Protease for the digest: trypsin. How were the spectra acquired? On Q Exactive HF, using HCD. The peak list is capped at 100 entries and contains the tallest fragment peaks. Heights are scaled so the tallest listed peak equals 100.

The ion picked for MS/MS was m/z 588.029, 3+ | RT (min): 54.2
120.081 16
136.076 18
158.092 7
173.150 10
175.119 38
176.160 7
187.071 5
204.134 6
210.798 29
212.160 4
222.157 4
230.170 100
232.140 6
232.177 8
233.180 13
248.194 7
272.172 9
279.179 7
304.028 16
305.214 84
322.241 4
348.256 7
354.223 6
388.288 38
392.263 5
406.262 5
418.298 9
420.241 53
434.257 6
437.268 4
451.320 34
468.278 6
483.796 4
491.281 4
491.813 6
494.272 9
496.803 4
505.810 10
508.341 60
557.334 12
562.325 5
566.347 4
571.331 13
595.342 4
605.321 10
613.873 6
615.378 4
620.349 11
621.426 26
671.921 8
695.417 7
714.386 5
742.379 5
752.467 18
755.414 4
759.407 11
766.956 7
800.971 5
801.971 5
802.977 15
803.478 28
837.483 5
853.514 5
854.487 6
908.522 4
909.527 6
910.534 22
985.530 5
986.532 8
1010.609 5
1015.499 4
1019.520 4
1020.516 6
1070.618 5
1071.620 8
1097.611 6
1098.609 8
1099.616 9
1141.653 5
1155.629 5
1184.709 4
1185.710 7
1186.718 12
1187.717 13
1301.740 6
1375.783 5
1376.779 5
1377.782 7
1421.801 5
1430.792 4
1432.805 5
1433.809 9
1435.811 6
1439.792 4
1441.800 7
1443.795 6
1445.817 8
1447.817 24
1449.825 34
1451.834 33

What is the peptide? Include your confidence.
[TMTpro]-DK[TMTpro]GTMLGK[TMTpro] [near certain, 99%]

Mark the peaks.
451.32 = y1, 508.34 = y2, 621.43 = y3, 752.47 = y4, 853.51 = y5, 910.53 = y6, 671.92 = y7^2, 420.24 = b1, 1010.61 = b4, 505.81 = b4^2, 1141.65 = b5, 571.33 = b5^2, 496.80 = b4-H2O^2, 562.33 = b5-H2O^2, 305.21 = tag ion

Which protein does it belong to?
Carbamoyl-phosphate synthase [ammonia], mitochondrial (Cps1, P07756), residues 175 to 182.

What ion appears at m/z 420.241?
m/z 420.241 corresponds to b1, i.e. the first residue (D), charge 1+.

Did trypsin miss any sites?
Missed cleavages: 1; C-terminal to K2.